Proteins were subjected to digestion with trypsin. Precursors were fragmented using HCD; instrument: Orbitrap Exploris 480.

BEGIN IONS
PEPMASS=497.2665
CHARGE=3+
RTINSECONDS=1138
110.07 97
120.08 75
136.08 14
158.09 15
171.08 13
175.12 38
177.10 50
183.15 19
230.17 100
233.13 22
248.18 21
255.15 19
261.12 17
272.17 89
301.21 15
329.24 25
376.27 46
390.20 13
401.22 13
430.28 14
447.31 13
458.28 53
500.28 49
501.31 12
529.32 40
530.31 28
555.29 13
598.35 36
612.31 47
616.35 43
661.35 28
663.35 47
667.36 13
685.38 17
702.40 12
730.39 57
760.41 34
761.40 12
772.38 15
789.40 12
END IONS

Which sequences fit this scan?
[+229.1629]-VEASNPYVEPR (confidence 0.99)

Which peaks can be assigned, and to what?
136.08 (imm. Y) | 158.09 (y_1-NH3) | 175.12 (y_1) | 230.17 (whole tag) | 233.13 (internal PY-CO) | 255.15 (y_2-NH3) | 261.12 (internal PY) | 272.17 (y_2) | 329.24 (b_1) | 401.22 (y_3) | 430.28 (a_2) | 458.28 (b_2) | 500.28 (y_4) | 529.32 (b_3) | 598.35 (b_4-H2O) | 616.35 (b_4) | 663.35 (y_5) | 702.40 (a_5) | 730.39 (b_5) | 760.41 (y_6)